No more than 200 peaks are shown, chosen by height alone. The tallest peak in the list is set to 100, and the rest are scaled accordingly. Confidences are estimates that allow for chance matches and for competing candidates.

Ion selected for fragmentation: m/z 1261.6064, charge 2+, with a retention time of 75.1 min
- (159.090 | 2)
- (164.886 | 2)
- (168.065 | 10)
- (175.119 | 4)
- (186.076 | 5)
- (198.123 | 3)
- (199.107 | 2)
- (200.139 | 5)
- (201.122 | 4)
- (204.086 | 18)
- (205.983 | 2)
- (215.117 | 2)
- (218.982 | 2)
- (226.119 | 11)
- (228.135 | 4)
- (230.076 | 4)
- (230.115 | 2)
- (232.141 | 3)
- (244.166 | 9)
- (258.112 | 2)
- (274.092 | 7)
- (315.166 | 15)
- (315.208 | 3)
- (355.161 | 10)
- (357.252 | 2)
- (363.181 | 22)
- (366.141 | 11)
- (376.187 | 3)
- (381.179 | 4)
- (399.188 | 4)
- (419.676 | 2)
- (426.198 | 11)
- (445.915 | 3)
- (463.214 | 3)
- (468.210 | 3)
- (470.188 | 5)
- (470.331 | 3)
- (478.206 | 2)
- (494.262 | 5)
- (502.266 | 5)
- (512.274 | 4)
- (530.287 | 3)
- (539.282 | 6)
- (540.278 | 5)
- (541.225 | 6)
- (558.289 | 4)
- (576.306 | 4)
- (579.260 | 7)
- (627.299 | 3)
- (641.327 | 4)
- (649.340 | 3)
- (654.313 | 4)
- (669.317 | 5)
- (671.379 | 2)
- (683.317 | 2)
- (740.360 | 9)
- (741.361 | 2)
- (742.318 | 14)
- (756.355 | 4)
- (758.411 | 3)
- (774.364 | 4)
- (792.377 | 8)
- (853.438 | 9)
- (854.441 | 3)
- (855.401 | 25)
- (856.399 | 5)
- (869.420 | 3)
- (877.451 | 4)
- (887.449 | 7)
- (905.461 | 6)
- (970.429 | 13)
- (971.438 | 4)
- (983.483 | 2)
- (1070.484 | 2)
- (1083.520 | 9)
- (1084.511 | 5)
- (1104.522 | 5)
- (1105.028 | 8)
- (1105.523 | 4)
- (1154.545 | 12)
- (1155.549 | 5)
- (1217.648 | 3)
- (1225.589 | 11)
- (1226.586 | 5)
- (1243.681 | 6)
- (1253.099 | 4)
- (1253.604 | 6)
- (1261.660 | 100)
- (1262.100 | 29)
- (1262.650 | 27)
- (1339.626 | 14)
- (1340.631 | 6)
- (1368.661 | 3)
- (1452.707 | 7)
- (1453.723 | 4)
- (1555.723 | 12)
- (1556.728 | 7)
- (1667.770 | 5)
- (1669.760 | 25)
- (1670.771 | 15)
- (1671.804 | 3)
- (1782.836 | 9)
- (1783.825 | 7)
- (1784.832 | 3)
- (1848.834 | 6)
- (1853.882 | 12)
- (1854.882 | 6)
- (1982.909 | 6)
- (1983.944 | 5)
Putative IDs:
* KADPQEAINCLNAAIDIYTDMGR, 0.99
Modifications: none | Formula: C106H172N30O37S2 | Error: +1.6 ppm | Share of listed intensity explained: 52% | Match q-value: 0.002 | Taxon: Zalophus californianus | Measured neutral mass: 2521.198 Da | Stretches of unproven order: K1-A2, P4-Q5
Explained peaks:
y(1)	175.119
y(2)	232.141
y(3)	363.181
y(4)	478.206
y(5)	579.260
y(6)	742.318
y(7)	855.401
y(8)	970.429
y(9)	1083.520
y(10)	1154.545
y(11)	1225.589
y(12)	1339.626
y(13)	1452.707
y(14)	1555.723
y(15)	1669.760
y(16)	1782.836
y(17)	1853.882
y(18)	1982.909
y(20)^2	1104.522
b(2)	200.139
b(3)	315.166
b(5)	540.278
b(6)	669.317
b(7)	740.360
b(8)	853.438
b(10)	1070.484
b(13)	1368.661
y(2)-NH3	215.117
a(6)	641.327
p-NH3^2	1253.099
internal PQ-CO	198.123
internal PQ	226.119
internal IN	228.135
internal PQE	355.161
internal PQEA	426.198
internal DPQE	470.188
internal PQEAI	539.282
b(7) isotope	741.361
b(8) isotope	854.441
y(7) isotope	856.399
y(8) isotope	971.438
y(20)^2 isotope	1105.028
y(20)^2 2nd isotope	1105.523
y(10) isotope	1155.549
y(11) isotope	1226.586
p-NH3^2 isotope	1253.604
y(12) isotope	1340.631
y(13) isotope	1453.723
y(14) isotope	1556.728
y(15) isotope	1670.771
y(16) isotope	1783.825
y(16) 2nd isotope	1784.832
y(17) isotope	1854.882

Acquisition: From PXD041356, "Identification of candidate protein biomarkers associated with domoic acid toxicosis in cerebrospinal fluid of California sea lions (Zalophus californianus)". organism=Zalophus californianus. Sample details: material: cerebrospinal fluid; setting: stranded animals in rehabilitation, collected post-mortem. Protein digestion was performed with trypsin. Mass spectrometer used: Orbitrap Fusion Lumos.